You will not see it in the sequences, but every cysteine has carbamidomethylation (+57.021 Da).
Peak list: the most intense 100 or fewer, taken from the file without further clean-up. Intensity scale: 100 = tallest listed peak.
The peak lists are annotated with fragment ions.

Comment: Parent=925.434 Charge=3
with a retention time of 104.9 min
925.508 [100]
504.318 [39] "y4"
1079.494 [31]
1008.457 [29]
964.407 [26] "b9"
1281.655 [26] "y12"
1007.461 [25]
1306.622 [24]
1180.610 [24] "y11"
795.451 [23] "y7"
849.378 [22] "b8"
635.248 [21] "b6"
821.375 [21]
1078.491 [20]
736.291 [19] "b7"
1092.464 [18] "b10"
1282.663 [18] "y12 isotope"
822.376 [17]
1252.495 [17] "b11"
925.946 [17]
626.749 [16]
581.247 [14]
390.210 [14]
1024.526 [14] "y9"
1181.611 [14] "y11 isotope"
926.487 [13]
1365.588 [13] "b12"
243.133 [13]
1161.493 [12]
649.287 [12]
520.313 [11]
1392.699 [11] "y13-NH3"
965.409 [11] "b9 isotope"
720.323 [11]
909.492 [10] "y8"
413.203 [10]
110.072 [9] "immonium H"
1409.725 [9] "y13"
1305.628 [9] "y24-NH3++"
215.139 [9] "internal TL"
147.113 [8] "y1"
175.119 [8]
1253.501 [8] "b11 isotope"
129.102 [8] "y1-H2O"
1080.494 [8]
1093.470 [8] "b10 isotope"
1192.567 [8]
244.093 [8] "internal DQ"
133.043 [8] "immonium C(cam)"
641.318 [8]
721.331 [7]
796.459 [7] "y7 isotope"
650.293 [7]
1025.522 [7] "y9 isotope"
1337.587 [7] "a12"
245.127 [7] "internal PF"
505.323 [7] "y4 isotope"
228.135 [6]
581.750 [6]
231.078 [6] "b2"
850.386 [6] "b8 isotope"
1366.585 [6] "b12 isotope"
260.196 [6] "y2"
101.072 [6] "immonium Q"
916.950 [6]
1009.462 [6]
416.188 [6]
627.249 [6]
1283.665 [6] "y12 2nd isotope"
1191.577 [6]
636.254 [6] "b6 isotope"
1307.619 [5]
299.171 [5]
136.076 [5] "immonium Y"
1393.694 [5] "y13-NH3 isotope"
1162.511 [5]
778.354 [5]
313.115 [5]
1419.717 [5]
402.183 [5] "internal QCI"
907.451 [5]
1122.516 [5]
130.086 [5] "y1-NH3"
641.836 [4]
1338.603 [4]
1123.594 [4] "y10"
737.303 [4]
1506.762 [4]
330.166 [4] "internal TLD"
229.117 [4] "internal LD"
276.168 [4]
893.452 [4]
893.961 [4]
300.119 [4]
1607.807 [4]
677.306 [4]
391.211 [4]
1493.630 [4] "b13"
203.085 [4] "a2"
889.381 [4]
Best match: M[Oxidation]T[Dehydrated]PSGYTLDQCIQTGVDNPGHPFIK
Conf.: 50%
Lower-ranked matches: M[Oxidation]TPS[Dehydrated]GYTLDQCIQTGVDNPGHPFIK (prob. 15%); M[Oxidation]TPSGYT[Dehydrated]LDQCIQTGVDNPGHPFIK (prob. 10%); M[Oxidation]TPSGYTLD[Dehydrated]QCIQTGVDNPGHPFIK (prob. 10%)
The doubt is over which residue is modified.
Protein match: Creatine kinase S-type, mitochondrial (Ckmt2, Q6P8J7) | Location: 80-104 | Measured neutral mass: 2773.280 Da

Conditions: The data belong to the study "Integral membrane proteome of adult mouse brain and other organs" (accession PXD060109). Material from Mus musculus was analysed. Experimental condition: genotype: wild type; material: skeletal muscle; extract: integral membrane fraction (carbonate-extracted); time: adult. Cleavage enzyme: trypsin.